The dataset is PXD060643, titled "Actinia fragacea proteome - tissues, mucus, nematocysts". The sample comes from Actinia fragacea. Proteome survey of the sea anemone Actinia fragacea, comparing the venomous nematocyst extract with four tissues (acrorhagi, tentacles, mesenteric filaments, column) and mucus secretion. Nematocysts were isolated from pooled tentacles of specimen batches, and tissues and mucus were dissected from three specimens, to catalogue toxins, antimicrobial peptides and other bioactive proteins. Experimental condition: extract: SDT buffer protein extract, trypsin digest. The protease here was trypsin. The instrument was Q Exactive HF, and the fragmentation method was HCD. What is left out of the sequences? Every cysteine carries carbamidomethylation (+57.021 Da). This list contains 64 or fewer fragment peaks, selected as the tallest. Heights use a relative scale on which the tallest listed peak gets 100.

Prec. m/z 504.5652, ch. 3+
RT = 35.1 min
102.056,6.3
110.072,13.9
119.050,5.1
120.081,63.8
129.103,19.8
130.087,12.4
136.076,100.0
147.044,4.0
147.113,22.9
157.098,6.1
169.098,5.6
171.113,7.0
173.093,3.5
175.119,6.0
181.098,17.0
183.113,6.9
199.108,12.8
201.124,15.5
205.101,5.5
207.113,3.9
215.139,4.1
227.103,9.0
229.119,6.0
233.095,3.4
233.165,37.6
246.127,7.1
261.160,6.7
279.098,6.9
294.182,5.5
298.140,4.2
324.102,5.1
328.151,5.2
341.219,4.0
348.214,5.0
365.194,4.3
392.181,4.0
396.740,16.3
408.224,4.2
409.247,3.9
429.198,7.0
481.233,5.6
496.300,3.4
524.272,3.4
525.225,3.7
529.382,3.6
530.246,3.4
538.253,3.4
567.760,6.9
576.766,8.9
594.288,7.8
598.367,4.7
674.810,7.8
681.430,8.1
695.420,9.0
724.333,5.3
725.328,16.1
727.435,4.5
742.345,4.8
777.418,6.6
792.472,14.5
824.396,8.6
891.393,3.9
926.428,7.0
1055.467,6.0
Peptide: YCLNHVMGENFK (almost certain)
Precursor mass error: +2.7 ppm
Explained intensity: 48%
Bonds covered: 10 of 11
Precursor neutral mass: 1510.674 Da
Fragment assignments: 136.076 immonium Y | 120.081 immonium F | 147.113 y1 | 129.103 y1-H2O | 725.328 y6 | 110.072 immonium H | 130.087 y1-NH3 | 824.396 y7 | 594.288 y5 | 674.810 y11++ | 102.056 immonium E | 481.233 y8++ | 294.182 y2 | 324.102 b2 | 365.194 internal LNH | 408.224 y3 | 525.225 internal CLNH | 538.253 y9++